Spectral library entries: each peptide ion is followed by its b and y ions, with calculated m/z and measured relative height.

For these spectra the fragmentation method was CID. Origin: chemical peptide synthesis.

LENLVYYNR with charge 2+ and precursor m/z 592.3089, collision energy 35
175.119  11 y1+
243.134  114 b2+
289.162  51 y2+
357.177  130 b3+
414.224  3 y6++
452.225  282 y3+
470.261  246 b4+
471.246  88 y7++
535.767  13 y8++
569.329  479 b5+
615.289  999 y4+
714.357  602 y5+
732.393  116 b6+
827.441  88 y6+
895.456  34 b7+
941.484  334 y7+
1009.499  16 b8+
1070.526  8 y8+

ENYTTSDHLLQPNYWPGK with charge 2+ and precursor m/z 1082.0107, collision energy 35
301.187  20 y3+
407.156  8 b3+
487.266  131 y4+
508.204  4 b4+
531.230  1 b9++
608.330  2 y10++
609.251  9 b5+
650.330  41 y5+
676.859  10 y11++
696.284  19 b6+
700.328  3 b12++
734.373  11 y12++
757.350  10 b13++
764.373  21 y6+
777.889  7 y13++
811.310  24 b7+
828.412  49 y14++
838.881  32 b14++
861.425  999 y7+
878.936  37 y15++
948.369  90 b8+
960.468  96 y16++
980.447  74 b16++
989.484  165 y8+
1008.958  31 b17++
1017.489  95 y17++
1061.453  163 b9+
1102.568  184 y9+
1174.537  309 b10+
1215.652  113 y10+
1302.596  815 b11+
1352.711  151 y11+
1399.649  13 b12+
1467.738  41 y12+
1513.692  30 b13+
1554.770  75 y13+
1655.818  29 y14+
1676.755  131 b14+
1756.865  4 y15+
1862.834  310 b15+

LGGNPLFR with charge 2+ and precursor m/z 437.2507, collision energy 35
171.113  138 b2+
175.119  84 y1+
228.134  28 b3+
266.666  116 y4++
322.187  175 y2+
323.687  36 y5++
342.177  471 b4+
352.198  18 y6++
380.709  21 y7++
532.324  999 y4+
552.314  45 b6+
646.367  73 y5+
699.382  29 b7+
703.389  333 y6+
760.410  307 y7+

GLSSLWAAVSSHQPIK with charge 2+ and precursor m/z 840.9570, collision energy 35
345.177  10 b4+
357.250  137 y3+
448.253  7 y8++
458.261  101 b5+
485.308  90 y4+
519.291  34 y10++
612.330  74 y11++
622.367  101 y5+
644.340  70 b6+
662.836  42 b13++
709.399  213 y6+
711.362  93 b14++
712.388  129 y13++
715.377  103 b7+
755.904  120 y14++
767.904  427 b15++
786.414  324 b8+
796.431  999 y7+
812.446  560 y15++
885.483  250 b9+
895.500  388 y8+
966.537  457 y9+
972.515  27 b10+
1037.574  617 y10+
1059.547  67 b11+
1196.606  127 b12+
1223.653  408 y11+
1324.664  340 b13+
1336.737  15 y12+
1421.717  28 b14+
1423.769  27 y13+
1510.801  5 y14+
1534.801  160 b15+

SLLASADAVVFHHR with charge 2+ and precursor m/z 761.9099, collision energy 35
312.178  206 y2+
314.207  183 b3+
385.245  92 b4+
433.243  274 y7++
449.237  358 y3+
472.277  60 b5+
490.757  25 y8++
526.275  96 y9++
543.314  87 b6+
596.305  999 y4+
605.310  381 y11++
606.325  85 b12++
658.341  259 b7+
661.852  532 y12++
674.854  97 b13++
695.374  965 y5+
718.394  216 y13++
729.378  232 b8+
794.442  321 y6+
828.446  236 b9+
865.479  780 y7+
927.515  194 b10+
980.506  549 y8+
1051.543  295 y9+
1074.583  64 b11+
1138.575  446 y10+
1209.612  207 y11+
1211.642  227 b12+
1322.696  34 y12+
1348.701  158 b13+

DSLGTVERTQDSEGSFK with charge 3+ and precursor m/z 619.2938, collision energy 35
203.066  24 b2+
294.181  2 y2+
316.150  32 b3+
373.172  33 b4+
381.213  4 y3+
385.172  2 y7++
429.719  12 b8++
438.235  26 y4+
449.201  6 y8++
474.219  45 b5+
480.243  17 b9++
499.725  8 y9++
544.273  57 b10++
567.277  7 y5+
573.288  33 b6+
577.775  87 y10++
601.786  67 b11++
642.297  278 y11++
645.302  5 b12++
654.309  30 y6+
691.831  322 y12++
702.330  14 b7+
709.823  10 b13++
738.334  4 b14++
742.355  247 y13++
769.336  76 y7+
770.866  999 y14++
781.850  5 b15++
827.408  211 y15++
855.384  4 b16++
858.432  8 b8+
870.924  2 y16++
897.395  20 y8+
959.479  5 b9+
998.443  15 y9+
1087.538  1 b10+
1202.565  1 b11+
1418.639  1 b13+

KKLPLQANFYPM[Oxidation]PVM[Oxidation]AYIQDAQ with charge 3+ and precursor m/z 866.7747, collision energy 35
257.197  2 b2+
333.140  23 y3+
354.742  4 b6++
370.281  10 b3+
390.261  3 b7++
447.282  7 b8++
461.199  40 y4+
467.334  2 b4+
520.816  72 b9++
574.283  24 y5+
580.418  12 b5+
602.348  325 b10++
650.874  18 b11++
708.477  23 b6+
724.392  367 b12++
737.346  19 y6+
772.918  11 b13++
779.514  21 b7+
808.384  34 y7+
822.453  121 b14++
893.557  9 b8+
895.970  56 b15++
931.489  83 b16++
955.419  38 y8+
1013.020  262 b17++
1040.625  16 b9+
1054.487  3 y9+
1069.562  432 b18++
1133.592  384 b19++
1151.540  126 y10+
1191.105  257 b20++
1203.688  30 b10+
1226.624  999 b21++
1235.611  2 y21++
1298.576  8 y11+
1300.741  3 b11+
1395.628  110 y12+
1447.777  2 b12+
1558.692  26 y13+
1643.898  1 b14+
1705.760  1 y14+
1819.803  1 y15+
1890.840  1 y16+

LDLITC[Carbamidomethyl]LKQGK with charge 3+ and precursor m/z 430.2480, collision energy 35
147.113  1 y1+
204.134  1 y2+
229.118  131 b2+
287.190  1 y5++
332.193  2 y3+
342.202  37 b3+
367.205  10 y6++
417.729  182 y7++
455.286  8 b4+
460.288  1 y4+
474.271  258 y8++
479.276  1 b8++
530.813  999 y9++
556.334  1 b5+
573.372  2 y5+
588.326  320 y10++
716.365  1 b6+
733.403  2 y6+
829.449  1 b7+
834.450  2 y7+
957.544  1 b8+

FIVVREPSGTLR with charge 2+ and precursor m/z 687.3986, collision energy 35
261.160  138 b2+
288.203  17 y2+
360.228  94 b3+
380.203  3 y7++
389.251  11 y3+
421.250  5 b7++
446.272  17 y4+
458.254  26 y8++
459.297  26 b4+
507.788  30 y9++
533.304  13 y5+
543.801  9 b10++
557.322  57 y10++
600.343  12 b11++
615.398  152 b5+
630.357  999 y6+
744.440  771 b6+
759.400  200 y7+
841.493  10 b7+
915.501  73 y8+
928.525  22 b8+
985.547  39 b9+
1014.569  21 y9+
1086.594  58 b10+
1113.637  11 y10+
1199.678  174 b11+
1226.722  116 y11+

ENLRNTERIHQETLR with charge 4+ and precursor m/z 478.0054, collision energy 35
144.605  1 y2++
175.119  156 y1+
195.129  20 y3++
244.093  17 b2+
257.143  4 b4++
259.650  5 y4++
288.203  151 y2+
299.503  3 y7+++
314.164  9 b5++
323.680  240 y5++
338.509  4 b8+++
351.537  57 y8+++
357.177  6 b3+
376.204  9 b9+++
389.251  400 y3+
392.209  29 y6++
394.551  13 y9+++
421.890  131 b10+++
428.234  61 y10+++
429.209  14 b7++
448.751  38 y7++
466.248  57 y11+++
507.260  122 b8++
507.590  122 b12+++
513.278  91 b4+
518.282  510 y12+++
518.293  510 y4+
526.802  77 y8++
541.273  39 b13+++
555.976  263 y13+++
563.802  38 b9++
578.968  16 b14+++
591.323  121 y9++
593.991  76 y14+++
627.321  8 b5+
632.331  999 b10++
641.847  42 y10++
646.352  130 y5+
696.361  26 b11++
698.868  33 y11++
728.369  4 b6+
760.882  5 b12++
783.411  2 y6+
811.406  8 b13++
857.411  11 b7+
896.495  2 y7+
1126.596  1 b9+

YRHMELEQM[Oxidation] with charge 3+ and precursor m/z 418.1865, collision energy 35
166.053  209 y1+
229.119  3 b3++
294.112  23 y2+
294.639  9 b4++
320.172  9 b2+
359.160  22 b5++
415.703  1 b6++
423.154  1 y3+
457.231  23 b3+
467.194  3 y7++
480.224  337 b7++
536.238  43 y4+
544.253  999 b8++
545.244  776 y8++
588.271  9 b4+
665.281  1 y5+
717.314  12 b5+
796.322  1 y6+
830.398  5 b6+
959.440  7 b7+